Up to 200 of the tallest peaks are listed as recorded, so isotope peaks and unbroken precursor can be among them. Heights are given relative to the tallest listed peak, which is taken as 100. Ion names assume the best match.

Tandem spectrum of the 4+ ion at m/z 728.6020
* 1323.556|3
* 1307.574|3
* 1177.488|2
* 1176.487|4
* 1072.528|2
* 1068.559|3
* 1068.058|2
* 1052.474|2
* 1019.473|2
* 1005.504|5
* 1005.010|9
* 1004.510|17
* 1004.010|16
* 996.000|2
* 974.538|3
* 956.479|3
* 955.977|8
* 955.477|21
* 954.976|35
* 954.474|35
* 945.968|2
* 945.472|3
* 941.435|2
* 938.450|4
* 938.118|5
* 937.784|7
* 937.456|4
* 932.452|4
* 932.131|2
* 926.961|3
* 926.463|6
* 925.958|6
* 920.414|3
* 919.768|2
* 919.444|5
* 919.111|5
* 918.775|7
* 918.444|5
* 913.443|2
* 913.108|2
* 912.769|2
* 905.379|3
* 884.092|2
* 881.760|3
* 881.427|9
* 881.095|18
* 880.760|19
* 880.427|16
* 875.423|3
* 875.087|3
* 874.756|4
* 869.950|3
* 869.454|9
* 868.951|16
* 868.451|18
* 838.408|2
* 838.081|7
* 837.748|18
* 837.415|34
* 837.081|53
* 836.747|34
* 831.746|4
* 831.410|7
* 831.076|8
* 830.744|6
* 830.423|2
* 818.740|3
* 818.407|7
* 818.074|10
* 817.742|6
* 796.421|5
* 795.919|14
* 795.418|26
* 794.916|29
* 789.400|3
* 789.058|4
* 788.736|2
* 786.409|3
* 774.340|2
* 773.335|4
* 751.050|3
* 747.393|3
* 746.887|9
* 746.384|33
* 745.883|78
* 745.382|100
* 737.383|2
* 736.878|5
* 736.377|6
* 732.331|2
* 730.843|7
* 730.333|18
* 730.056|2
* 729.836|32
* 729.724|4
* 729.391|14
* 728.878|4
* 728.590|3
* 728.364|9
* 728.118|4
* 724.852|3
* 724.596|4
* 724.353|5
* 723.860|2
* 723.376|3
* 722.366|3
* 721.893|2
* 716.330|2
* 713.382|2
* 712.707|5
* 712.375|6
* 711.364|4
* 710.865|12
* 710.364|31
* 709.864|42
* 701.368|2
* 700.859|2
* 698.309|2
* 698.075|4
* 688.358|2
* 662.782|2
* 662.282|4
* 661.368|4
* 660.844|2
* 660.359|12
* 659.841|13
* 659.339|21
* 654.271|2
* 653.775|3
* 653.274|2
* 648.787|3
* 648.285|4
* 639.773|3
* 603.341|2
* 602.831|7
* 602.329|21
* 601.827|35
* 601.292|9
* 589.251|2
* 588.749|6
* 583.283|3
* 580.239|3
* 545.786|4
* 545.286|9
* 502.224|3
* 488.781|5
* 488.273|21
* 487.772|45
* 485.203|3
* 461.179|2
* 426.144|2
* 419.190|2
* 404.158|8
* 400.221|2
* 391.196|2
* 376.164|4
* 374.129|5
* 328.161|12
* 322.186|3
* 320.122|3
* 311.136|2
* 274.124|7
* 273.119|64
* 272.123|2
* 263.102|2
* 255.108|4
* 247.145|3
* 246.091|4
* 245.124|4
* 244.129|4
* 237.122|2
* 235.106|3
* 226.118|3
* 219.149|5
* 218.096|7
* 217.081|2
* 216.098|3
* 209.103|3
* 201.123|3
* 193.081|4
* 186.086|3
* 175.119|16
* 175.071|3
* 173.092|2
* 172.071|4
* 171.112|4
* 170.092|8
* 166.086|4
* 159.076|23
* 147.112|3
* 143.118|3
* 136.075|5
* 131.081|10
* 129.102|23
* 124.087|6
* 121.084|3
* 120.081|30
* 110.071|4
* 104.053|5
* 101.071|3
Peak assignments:
104.053 → immonium M
120.081 → immonium F
121.084 → immonium F isotope
131.081 → a2
143.118 → int(VA-28)
159.076 → b2
171.112 → int(VA)
172.071 → int(GN)
173.092 → int(AT)
175.119 → y1
201.123 → int(TV)
217.081 → int(TD)
218.096 → int(NM-28)
219.149 → int(FV-28)
235.106 → int(DF-28)
244.129 → int(DK)
245.124 → a3
246.091 → int(NM)
247.145 → int(FV)
255.108 → b3-18
263.102 → int(DF)
272.123 → int(VGD)
273.119 → b3
274.124 → b3 isotope
320.122 → int(GDF)
374.129 → int(GSND)
376.164 → a4
400.221 → y7-17^2
404.158 → b4
419.190 → int(VGDF)
461.179 → b5
487.772 → y9^2
488.273 → y9^2 isotope
545.286 → y10^2
545.786 → y10^2 isotope
580.239 → b12-17^2
588.749 → b12^2
589.251 → b12^2 isotope
601.827 → y11^2
602.329 → y11^2 isotope
602.831 → y11^2 2nd isotope
653.274 → b13-18^2
653.775 → b13-17^2
654.271 → b13-17^2 isotope
659.339 → y12^2
659.841 → y12^2 isotope
660.359 → y6
661.368 → y6 isotope
662.282 → b13^2
662.782 → b13^2 isotope
700.859 → y13-18^2
709.864 → y13^2
710.364 → y13^2 isotope
710.865 → y13^2 2nd isotope
711.364 → y13^2 3rd isotope
712.375 → y20^3
712.707 → y20^3 isotope
736.377 → y14-18^2
736.878 → y14-18^2 isotope
737.383 → y14-18^2 2nd isotope
745.382 → y14^2
745.883 → y14^2 isotope
746.384 → y14^2 2nd isotope
746.887 → y14^2 3rd isotope
786.409 → y15-17^2
788.736 → y22^3
794.916 → y15^2
795.418 → y15^2 isotope
795.919 → y15^2 2nd isotope
796.421 → y15^2 3rd isotope
817.742 → y23^3
818.074 → y23^3 isotope
818.407 → y23^3 2nd isotope
818.740 → y23^3 3rd isotope
836.747 → y24^3
837.081 → y24^3 isotope
837.415 → y24^3 2nd isotope
837.748 → y24^3 3rd isotope
868.451 → y16^2
868.951 → y16^2 isotope
869.454 → y16^2 2nd isotope
869.950 → y16^2 3rd isotope
880.427 → y25^3
880.760 → y25^3 isotope
881.095 → y25^3 2nd isotope
881.427 → y25^3 3rd isotope
905.379 → b9
918.444 → y26^3
918.775 → y26^3 isotope
919.111 → y26^3 2nd isotope
919.444 → y26^3 3rd isotope
925.958 → y17^2
926.463 → y17^2 isotope
926.961 → y17^2 2nd isotope
937.456 → y27^3
937.784 → y27^3 isotope
938.118 → y27^3 2nd isotope
938.450 → y27^3 3rd isotope
945.472 → y18-18^2
945.968 → y18-18^2 isotope
954.474 → y18^2
954.976 → y18^2 isotope
955.477 → y18^2 2nd isotope
955.977 → y18^2 3rd isotope
974.538 → y9
1004.010 → y19^2
1004.510 → y19^2 isotope
1005.010 → y19^2 2nd isotope
1005.504 → y19^2 3rd isotope
1068.058 → y20^2
1068.559 → y20^2 isotope
1072.528 → y10-17
1176.487 → b12
1177.488 → b12 isotope
1323.556 → b13
Candidates:
- TGNMGSNDKVGDFVATDLDTGRPSTTVR, probability 0.99
Monoisotopic mass: 2910.3778 Da | Precursor error: +0.4 ppm | Matched intensity: 79% | Protein match: Desmoglein-1 (DSG1, Q02413) | Position in protein: 395-422 | Organism: Homo sapiens | Observed mass: 2910.379 Da

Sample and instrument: Sample origin: Homo sapiens. The method of fragmentation was HCD.